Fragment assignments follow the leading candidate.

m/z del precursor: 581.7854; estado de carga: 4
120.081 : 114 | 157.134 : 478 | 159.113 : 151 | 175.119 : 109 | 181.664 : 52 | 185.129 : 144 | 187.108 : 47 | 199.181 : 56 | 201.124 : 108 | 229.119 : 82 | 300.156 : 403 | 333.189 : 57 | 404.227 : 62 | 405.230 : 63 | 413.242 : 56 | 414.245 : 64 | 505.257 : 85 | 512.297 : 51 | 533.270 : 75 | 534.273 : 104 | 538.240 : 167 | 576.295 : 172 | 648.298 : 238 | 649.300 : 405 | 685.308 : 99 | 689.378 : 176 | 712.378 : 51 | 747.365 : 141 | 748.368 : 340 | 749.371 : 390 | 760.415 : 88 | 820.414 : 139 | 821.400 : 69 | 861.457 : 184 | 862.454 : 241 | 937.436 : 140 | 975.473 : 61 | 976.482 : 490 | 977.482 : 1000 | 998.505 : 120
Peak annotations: 175.119 -> y1, 512.297 -> y4, 712.378 -> y6, 998.505 -> y9, 820.414 -> y15++, 538.240 -> b5, 685.308 -> b6, 977.482 -> y18-H2O++, 120.081 -> imm F
Likeliest peptide: SHQNAFPPANYVGTQEASIHR, probability 0.90
Molecular formula: C101H150N32O32
Mass error: +1.3 ppm
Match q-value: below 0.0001
Precursor neutral mass: 2323.112 Da
Stretches of unproven order: S1-A5, P7-V12, G13-Q15, E16-A17, S18-H20
Apparently also in the isolation window: AIDLVDEAASR/2 at m/z 580.30, with 185.129 -> b2, 300.156 -> b3, 333.189 -> y3, 404.227 -> y4, 413.242 -> b4, 533.270 -> y5, 648.298 -> y6, 747.365 -> y7, 975.473 -> y9

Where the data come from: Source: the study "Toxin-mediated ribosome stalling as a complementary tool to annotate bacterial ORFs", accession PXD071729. Sample from Mycobacterium tuberculosis H37Rv. Protein cleavage by trypsin. The mass spectrometer was Orbitrap Eclipse.